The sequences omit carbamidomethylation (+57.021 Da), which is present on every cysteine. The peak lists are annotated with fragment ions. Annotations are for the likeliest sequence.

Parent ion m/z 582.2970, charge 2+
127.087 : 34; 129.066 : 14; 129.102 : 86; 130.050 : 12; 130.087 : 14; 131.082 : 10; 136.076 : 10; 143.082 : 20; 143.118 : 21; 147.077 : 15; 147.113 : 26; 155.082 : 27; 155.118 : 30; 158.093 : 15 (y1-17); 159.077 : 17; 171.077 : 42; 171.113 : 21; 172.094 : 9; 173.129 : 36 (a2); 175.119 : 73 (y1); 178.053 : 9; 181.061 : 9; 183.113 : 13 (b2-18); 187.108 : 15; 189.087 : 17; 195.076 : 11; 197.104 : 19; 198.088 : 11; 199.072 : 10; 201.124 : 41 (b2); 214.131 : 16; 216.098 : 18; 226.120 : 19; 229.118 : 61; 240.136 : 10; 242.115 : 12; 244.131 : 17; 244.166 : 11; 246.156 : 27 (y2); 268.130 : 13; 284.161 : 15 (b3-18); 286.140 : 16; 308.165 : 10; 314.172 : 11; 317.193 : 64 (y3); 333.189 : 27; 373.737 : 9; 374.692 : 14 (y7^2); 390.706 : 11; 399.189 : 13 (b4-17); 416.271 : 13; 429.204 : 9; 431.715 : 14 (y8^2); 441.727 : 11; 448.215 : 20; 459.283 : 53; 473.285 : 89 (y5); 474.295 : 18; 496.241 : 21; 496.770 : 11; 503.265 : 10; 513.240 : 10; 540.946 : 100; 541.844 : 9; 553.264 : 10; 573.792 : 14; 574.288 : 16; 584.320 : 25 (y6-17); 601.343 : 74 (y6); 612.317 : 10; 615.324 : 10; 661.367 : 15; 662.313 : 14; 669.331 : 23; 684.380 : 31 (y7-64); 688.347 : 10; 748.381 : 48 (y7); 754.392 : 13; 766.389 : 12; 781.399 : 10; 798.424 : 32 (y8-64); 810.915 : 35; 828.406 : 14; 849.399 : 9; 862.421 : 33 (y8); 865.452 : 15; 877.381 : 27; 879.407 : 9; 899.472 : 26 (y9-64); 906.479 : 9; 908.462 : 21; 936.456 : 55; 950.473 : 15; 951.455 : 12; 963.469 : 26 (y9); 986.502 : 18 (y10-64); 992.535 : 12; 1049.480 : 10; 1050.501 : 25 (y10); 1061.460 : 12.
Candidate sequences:
1) LSTNM[Oxidation]QGVAAR | 99%
PTMs: oxidation on M5 | Theoretical neutral mass: 1162.5765 Da | Precursor error: +2.6 ppm | Share of listed intensity explained: 34% | Precursor neutral mass: 1162.579 Da

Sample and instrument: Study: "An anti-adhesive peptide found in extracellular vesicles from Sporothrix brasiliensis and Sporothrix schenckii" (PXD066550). The sample was taken from Sporothrix sp. The protein sample was treated with trypsin for digestion. Tandem mass spectra were obtained on Orbitrap Exploris 480 by means of HCD fragmentation.